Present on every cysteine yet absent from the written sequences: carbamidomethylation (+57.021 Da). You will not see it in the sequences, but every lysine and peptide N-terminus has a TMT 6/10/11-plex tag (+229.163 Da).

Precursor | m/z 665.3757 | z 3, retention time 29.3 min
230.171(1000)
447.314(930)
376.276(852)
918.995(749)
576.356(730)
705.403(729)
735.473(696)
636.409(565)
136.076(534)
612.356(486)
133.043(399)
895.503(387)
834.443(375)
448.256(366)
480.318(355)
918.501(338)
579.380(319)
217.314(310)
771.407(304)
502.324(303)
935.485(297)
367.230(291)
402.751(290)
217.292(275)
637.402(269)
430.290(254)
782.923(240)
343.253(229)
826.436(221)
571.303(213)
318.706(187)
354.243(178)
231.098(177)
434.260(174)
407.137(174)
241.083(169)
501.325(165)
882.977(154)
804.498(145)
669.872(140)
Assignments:
230.171  cleaved tag
343.253  b1
376.276  y1
430.290  b2
612.356  y6++
669.872  y7++
771.407  b5
782.923  y9++
826.436  y10++
Possible identities:
  LSPEDKETMEK (confidence 99%)
PTMs: only the fixed ones; Calculated monoisotopic mass: 1993.1010 Da; Precursor mass error: +2.1 ppm; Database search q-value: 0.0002; From protein: Endoplasmic reticulum chaperone BiP (Hspa5, P06761); Position in protein: 586-596; Observed mass: 1993.105 Da
Another precursor seems to contribute: HLVGVCYTEEEAK/3 at m/z 665.02, with y2 447.314, y3 576.356, b3 579.380, y4 705.403, b5 735.473, y5 834.443, b6 895.503, y6 935.485

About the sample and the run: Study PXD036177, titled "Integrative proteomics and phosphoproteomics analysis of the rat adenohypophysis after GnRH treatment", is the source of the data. The sample originates from Rattus norvegicus. The sample: material: adenohypophysis; multiplexed conditions: negative control and GnRH (gonadorelin) treated. Digestion protease: trypsin. Mass spectrometer: Q Exactive HF. Fragmentation method: HCD.